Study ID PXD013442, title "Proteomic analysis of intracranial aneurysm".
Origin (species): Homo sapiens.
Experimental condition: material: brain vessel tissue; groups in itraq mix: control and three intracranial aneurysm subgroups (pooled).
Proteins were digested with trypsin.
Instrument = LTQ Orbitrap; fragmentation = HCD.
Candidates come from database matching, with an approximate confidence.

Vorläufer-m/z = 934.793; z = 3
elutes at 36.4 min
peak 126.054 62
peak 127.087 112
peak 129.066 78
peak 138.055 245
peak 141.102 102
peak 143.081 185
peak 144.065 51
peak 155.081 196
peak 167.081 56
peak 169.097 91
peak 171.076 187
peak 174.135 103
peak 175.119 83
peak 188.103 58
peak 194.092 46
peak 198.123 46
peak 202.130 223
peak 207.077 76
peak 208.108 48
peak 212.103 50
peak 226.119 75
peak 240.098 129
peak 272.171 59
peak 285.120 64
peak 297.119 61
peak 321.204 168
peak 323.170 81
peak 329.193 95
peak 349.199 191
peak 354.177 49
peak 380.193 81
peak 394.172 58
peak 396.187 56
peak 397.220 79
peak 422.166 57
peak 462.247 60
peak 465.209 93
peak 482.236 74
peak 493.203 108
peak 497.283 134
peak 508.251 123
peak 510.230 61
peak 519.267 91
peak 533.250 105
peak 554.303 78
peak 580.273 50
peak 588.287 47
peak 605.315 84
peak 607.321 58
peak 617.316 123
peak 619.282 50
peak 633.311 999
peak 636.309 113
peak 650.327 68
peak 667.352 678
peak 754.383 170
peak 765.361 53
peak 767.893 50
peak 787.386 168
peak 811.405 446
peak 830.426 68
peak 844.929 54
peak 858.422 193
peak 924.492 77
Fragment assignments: 633.311 -> b5 | 667.352 -> y7 | 811.405 -> y9 | 202.130 -> b1 | 155.081 -> internal PG | 858.422 -> b8 | 349.199 -> b2 | 171.076 -> internal P(ox)G | 143.081 -> internal P(ox)G-CO | 754.383 -> y8 | 321.204 -> a2 | 787.386 -> b7 | 497.283 -> y5 | 508.251 -> internal PGPAGQ | 127.087 -> internal PG-CO | 174.135 -> a1 | 141.102 -> internal PA-CO | 329.193 -> y3 | 169.097 -> internal PA | 519.267 -> b4 | 605.315 -> a5 | 175.119 -> y1 | 323.170 -> internal PGPA | 380.193 -> internal PGPAG | 129.066 -> internal GA | 554.303 -> y6 | 924.492 -> y10 | 226.119 -> internal PGA | 482.236 -> internal PAGQQ | 830.426 -> a8 | 650.327 -> y7-NH3 | 285.120 -> internal P(ox)GN | 510.230 -> internal P(ox)GNPGA | 462.247 -> b3 | 272.171 -> y2 | 396.187 -> internal PGAP(ox)G | 212.103 -> internal NP | 354.177 -> internal PAGQ
Best hit: (itraq4)-GFP(ox)GNPGAP(ox)GSPGPAGQQGAIGSP(ox)GPAGPR
ID confidence: 0.35
Lower-ranked matches: (itraq4)-GFP(ox)GNPGAPGSP(ox)GPAGQQGAIGSP(ox)GPAGPR (prob. 0.35)
The fragments leave the site open.